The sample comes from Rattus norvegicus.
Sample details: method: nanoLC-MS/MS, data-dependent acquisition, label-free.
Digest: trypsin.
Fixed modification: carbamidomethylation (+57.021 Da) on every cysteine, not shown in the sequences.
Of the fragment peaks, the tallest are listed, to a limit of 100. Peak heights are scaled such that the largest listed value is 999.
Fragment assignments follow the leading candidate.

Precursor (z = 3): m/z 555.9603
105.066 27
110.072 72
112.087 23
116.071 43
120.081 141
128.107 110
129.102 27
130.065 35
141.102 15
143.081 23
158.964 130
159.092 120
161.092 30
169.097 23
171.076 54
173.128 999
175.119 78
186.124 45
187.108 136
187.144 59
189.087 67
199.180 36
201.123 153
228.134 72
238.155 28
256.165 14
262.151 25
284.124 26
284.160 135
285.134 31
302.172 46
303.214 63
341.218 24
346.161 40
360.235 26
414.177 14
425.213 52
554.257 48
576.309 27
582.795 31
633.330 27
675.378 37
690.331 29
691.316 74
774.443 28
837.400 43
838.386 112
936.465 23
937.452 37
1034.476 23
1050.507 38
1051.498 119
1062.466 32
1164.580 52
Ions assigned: 175.119 y1 | 262.151 y2 | 425.213 y3 | 554.257 y4 | 691.316 y5 | 346.161 y5++ | 838.386 y6 | 937.452 y7 | 1051.498 y8 | 1164.580 y9 | 582.795 y9++ | 201.123 b2 | 1034.476 y8-NH3 | 173.128 a2 | 161.092 ST-CO internal | 171.076 ST-H2O internal | 189.087 ST internal | 228.134 IN internal | 284.160 IST-H2O internal | 285.134 FH internal | 302.172 IST internal | 341.218 IIN internal | 414.177 FHQ(deam) internal | 110.072 immonium H | 112.087 immonium R-NH3 | 120.081 immonium F
Rank 1: SISTIINVFHQ(deam)YSR (high)
Formula: C75H116N20O23
Calculated monoisotopic mass: 1664.8522 Da
Intensity explained: 67%
Backbone bonds with an ion: 10 of 13
From protein: Protein S100-A9 (S100a9, P50116)
Protein positions: 12-25
Measured neutral mass: 1664.859 Da
Residues whose order the peaks leave open: S1-I2, S3-I5